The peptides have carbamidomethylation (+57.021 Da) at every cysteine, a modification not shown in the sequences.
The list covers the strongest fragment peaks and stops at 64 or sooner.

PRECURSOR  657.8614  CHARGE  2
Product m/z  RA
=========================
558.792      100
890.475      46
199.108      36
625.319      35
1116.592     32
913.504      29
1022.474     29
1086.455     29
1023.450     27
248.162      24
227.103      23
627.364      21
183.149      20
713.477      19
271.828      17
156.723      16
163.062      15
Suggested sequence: VVPEDESVVLTK (90%)
Elemental formula: C58H99N13O21
Precursor mass error: +0.3 ppm
Intensity explained: 39%
Backbone bonds with an ion: 3 of 11
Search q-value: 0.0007
Protein: Imidazole glycerol phosphate synthase subunit HisH (hisH, O66943)
Residues: 150-161
Taxon: Aquifex aeolicus
Neutral mass: 1313.708 Da
Residues whose order the peaks leave open: P3-E4, D5-L10, T11-K12
Assignments: 248.162 is y2, 558.792 is y10++, 890.475 is y8, 1116.592 is y10

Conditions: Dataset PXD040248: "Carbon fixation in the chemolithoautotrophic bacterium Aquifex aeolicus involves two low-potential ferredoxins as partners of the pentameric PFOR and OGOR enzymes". The analysed material came from Aquifex aeolicus. Cells lysed, total soluble and membrane proteins solubilised in 5% SDS, trypsin digested on S-Trap micro columns; nano-LC C18 (EASY-spray) on Q Exactive Plus, top-10 data-dependent acquisition, Proteome Discoverer/Sequest search. Recorded for this sample: strain: VF5; material: cells; medium: SME mineral medium with H2/CO2 and thiosulfate; time: late exponential phase; extract: soluble fraction. The sample was digested using trypsin. Fragmentation technique: HCD.